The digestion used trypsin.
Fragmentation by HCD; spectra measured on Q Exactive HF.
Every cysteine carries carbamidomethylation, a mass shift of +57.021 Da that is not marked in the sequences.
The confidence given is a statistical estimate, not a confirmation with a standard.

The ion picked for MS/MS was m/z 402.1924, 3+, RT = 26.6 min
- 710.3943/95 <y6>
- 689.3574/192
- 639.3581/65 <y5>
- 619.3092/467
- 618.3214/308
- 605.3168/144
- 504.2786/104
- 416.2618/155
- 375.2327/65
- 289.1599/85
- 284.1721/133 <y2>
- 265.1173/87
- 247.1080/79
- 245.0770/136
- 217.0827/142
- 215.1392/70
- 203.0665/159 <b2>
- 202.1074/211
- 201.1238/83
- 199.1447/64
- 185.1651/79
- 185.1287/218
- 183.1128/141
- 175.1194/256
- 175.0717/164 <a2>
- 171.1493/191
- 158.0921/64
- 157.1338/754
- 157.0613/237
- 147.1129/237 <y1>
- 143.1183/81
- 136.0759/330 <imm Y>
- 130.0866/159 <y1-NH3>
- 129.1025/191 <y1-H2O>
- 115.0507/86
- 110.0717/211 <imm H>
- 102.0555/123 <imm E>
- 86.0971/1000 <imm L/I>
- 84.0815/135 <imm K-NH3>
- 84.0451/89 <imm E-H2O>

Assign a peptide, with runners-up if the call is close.
1) SDEYANQLHK, probability 0.99

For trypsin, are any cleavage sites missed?
There are none.

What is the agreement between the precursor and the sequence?
A theoretical m/z of 402.1913 puts the error at +2.8 ppm.

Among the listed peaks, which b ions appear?
b2.

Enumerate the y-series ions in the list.
y1, y2, y5 and y6.